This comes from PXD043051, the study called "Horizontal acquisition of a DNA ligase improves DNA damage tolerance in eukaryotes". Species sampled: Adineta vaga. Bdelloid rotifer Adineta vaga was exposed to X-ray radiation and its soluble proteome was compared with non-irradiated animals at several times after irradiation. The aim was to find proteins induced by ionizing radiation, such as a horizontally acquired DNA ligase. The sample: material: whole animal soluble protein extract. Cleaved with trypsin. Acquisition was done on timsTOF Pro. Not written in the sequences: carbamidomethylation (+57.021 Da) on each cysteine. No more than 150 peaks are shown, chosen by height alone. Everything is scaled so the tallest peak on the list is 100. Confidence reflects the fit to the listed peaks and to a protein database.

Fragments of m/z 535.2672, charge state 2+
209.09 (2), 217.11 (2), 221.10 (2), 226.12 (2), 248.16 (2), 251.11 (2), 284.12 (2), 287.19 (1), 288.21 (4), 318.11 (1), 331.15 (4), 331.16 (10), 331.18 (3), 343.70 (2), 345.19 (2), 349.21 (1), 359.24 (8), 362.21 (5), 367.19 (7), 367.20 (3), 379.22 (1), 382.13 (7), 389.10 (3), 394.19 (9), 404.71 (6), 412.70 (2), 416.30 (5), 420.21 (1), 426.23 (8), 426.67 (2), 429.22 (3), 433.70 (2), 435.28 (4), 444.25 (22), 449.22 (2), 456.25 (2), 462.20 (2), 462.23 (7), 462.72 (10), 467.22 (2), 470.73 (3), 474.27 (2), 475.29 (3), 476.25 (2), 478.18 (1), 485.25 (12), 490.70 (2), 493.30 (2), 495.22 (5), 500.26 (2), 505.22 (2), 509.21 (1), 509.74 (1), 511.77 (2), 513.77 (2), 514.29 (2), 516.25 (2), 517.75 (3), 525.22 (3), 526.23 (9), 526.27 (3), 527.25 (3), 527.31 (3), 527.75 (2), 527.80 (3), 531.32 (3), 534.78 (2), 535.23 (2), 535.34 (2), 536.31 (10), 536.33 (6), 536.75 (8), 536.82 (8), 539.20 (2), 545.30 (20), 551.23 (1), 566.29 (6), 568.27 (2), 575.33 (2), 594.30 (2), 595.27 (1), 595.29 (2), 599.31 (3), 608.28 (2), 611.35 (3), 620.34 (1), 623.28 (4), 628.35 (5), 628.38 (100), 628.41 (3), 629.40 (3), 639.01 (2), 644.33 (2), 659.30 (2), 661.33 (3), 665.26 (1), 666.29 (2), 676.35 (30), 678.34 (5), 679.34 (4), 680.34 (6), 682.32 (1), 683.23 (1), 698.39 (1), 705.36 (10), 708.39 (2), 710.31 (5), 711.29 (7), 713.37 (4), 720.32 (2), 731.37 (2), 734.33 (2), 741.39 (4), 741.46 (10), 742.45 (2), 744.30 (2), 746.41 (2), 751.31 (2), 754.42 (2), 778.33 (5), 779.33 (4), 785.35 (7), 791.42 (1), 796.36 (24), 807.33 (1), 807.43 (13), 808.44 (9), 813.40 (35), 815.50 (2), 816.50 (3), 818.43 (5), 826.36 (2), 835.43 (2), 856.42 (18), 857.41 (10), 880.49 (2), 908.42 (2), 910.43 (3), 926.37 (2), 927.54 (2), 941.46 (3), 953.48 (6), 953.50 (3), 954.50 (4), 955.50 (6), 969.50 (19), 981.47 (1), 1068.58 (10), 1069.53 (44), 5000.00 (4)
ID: GAQHMADALR (prob. 99%)
Bond coverage: 7 of 9; Observed mass: 1068.520 Da
Fragment annotation: 288.21 is y2; 359.24 is y3; 474.27 is y4; 545.30 is y5; 676.35 is y6; 813.40 is y7; 941.46 is y8; 394.19 is b4; 525.22 is b5; 711.29 is b7; 456.25 is y4-H2O; 462.23 is y8-H2O++; 462.72 is y8-NH3++; 526.27 is precursor-H2O++; 1069.53 is precursor